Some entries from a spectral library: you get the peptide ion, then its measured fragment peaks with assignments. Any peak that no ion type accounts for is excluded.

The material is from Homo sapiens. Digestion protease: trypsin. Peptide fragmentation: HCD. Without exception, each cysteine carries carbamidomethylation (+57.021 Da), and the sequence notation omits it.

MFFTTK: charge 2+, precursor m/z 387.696
120.081:20.3 (imm F)
129.102:19.4 (y1-H2O)
130.087:8.7 (y1-NH3)
147.113:17.0 (y1)
230.150:6.6 (y2-H2O)
248.161:25.8 (y2)
251.121:97.2 (a2)
279.117:9.2 (b2)
349.208:25.2 (y3)
478.268:14.8 (y4-H2O)
496.277:78.6 (y4)
625.338:7.6 (y5-H2O)
643.346:100.0 (y5)
Chance of being right: 0.99

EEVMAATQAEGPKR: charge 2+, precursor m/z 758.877
175.120:25.1 (y1)
231.098:16.9 (a2)
241.083:23.7 (b2-H2O)
259.093:58.4 (b2)
302.154:8.0 (int(VMA))
340.151:47.3 (b3-H2O)
358.162:39.6 (b3)
400.268:8.5 (y3)
457.290:64.2 (y4)
471.193:15.7 (b4-H2O)
514.780:11.3 (y10++)
542.230:14.4 (b5-H2O)
560.244:9.3 (b5)
580.300:13.8 (y11++)
586.333:19.7 (y5)
629.834:11.9 (y12++)
657.370:43.9 (y6)
749.874:19.3 (prec-H2O++)
767.419:7.8 (y7-H2O)
768.405:12.3 (y7-NH3)
785.429:33.6 (y7)
886.477:80.8 (y8)
939.513:8.2 (y9-H2O)
957.515:100.0 (y9)
1028.552:96.1 (y10)
1159.594:45.1 (y11)
1258.669:8.3 (y12)
Chance of being right: 0.99

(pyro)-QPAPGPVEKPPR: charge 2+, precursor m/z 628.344
155.081:11.1 (int(PG))
169.133:16.3 (int(PV-CO))
175.119:21.3 (y1)
181.097:12.6 (a2)
197.128:7.1 (int(PV))
252.134:10.3 (a3)
272.172:14.9 (y2)
323.207:25.2 (int(KPP))
326.171:13.6 (int(PVE))
349.186:12.0 (a4)
351.201:17.6 (int(PGPV))
352.197:7.1 (y3-NH3)
369.224:82.2 (y3)
377.181:13.0 (b4)
406.208:7.7 (a5)
411.745:47.9 (y7++)
434.203:20.7 (b5)
440.255:27.0 (y8++)
480.243:12.6 (int(PGPVE))
488.781:100.0 (y9++)
497.319:34.7 (y4)
524.300:12.0 (y10++)
608.341:13.6 (int(PGPVEK))
626.361:38.2 (y5)
725.430:13.0 (y6)
822.482:47.7 (y7)
879.503:48.4 (y8)
976.556:24.1 (y9)
1047.594:11.0 (y10)
Chance of being right: 0.99